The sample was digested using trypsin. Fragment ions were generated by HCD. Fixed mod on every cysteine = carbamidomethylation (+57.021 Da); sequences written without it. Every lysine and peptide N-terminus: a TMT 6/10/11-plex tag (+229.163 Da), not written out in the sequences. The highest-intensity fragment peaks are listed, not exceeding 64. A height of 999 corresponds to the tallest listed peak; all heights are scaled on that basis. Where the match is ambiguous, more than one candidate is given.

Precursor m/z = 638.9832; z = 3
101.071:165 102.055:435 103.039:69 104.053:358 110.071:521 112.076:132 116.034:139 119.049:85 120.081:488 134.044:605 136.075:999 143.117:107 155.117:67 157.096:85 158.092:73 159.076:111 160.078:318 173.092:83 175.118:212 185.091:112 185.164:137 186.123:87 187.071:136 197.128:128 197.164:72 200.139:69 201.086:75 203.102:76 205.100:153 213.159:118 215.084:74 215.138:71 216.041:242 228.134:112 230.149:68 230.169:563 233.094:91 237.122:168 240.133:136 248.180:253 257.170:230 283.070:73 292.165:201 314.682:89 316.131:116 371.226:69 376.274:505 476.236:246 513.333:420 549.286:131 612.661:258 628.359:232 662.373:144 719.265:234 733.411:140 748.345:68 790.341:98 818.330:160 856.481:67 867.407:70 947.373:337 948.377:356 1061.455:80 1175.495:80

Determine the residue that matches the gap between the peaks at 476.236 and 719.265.
Taking the difference yields 243.029, in agreement with tyrosine (Y) with phosphorylation, residue mass 243.030.

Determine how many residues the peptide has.
It has 11 residues.

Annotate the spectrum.
- 376.274: y1+ +K
- 513.333: y2+ +H
- 257.170: y2++
- 628.359: y3+ +D
- 314.682: y3++
- 371.226: y4++ +I
- 476.236: b2+ +MD
- 719.265: b3+ +Y(+79.97)
- 818.330: b4+ +V
- 947.373: b5+ +E
- 790.341: a4+
- 102.055: Imm-E
- 104.053: Imm-M
- 110.071: Imm-H
- 136.075: Imm-Y
- 216.041: Imm-Y(ph)
- 230.169: whole tag
- 948.377: b5+ M+1

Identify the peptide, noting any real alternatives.
MDY(+79.97)VEINIDHK - very high

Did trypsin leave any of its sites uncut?
Zero missed sites.

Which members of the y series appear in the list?
y1, y2, y3 and y4.